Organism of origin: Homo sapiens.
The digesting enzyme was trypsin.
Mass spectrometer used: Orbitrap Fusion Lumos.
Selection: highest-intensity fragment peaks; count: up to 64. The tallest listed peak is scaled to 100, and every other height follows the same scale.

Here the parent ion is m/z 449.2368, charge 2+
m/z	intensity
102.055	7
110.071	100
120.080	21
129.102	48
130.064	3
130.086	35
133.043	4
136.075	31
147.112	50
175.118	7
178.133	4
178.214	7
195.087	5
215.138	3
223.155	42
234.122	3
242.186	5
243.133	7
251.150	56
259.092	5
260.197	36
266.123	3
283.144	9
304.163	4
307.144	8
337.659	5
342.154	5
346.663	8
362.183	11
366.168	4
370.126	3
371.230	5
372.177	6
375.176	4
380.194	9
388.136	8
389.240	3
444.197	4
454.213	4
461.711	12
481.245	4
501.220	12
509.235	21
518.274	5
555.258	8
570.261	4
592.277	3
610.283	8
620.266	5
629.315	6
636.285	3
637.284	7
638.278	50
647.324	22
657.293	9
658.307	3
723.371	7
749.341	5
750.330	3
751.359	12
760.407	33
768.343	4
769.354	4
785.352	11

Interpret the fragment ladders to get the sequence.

Precursor: m/z 449.2368; charge: 2+; neutral mass: 896.459 Da.

y ladder (C-terminus first), start = water + proton (19.018):
y1 147.112: +128.094 = K
y2 260.197: +113.085 = L/I
y3 389.240: +129.043 = E
y5 647.324: +258.084 = possibly E + E
y6 760.407: +113.083 = L/I
Subtracting the last y ion from MH+: 137.06 = H

b series, read from the N-terminus, beginning at a proton (1.007):
b2 251.150: +250.143 = a mass that would fit H + L/I
b3 380.194: +129.044 = E
b4 509.235: +129.041 = E
b5 638.278: +129.043 = E
b6 751.359: +113.081 = L/I
What is left from the last b ion to MH+ less water: 128.10 = K

HLEEEIK matches; calculated mass 896.460 Da. The masses do not tell L from I, so that choice is not read from the ladders.

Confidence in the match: fairly high, 90%
Also possible: HLEEELK, very low, 5%
Annotated peaks (top candidate): 110.071 Imm-H | 251.150 b2 | 638.278 b5 | 147.112 y1 | 129.102 y1-H2O | 223.155 a2 | 260.197 y2 | 130.086 y1-NH3 | 760.407 y6 | 647.324 y5 | 509.235 b4 | 751.359 b6 | 501.220 LEEE internal | 362.183 b3-H2O | 380.194 b3 | 388.136 EEE internal | 610.283 a5 | 102.055 Imm-E | 723.371 a6 | 243.133 LE internal | 372.177 LEE internal | 629.315 y5-H2O | 259.092 EE internal | 620.266 b5-H2O | 242.186 y2-H2O | 371.230 y3-H2O | 389.240 y3 | 215.138 LE-CO internal | 370.126 EEE-H2O internal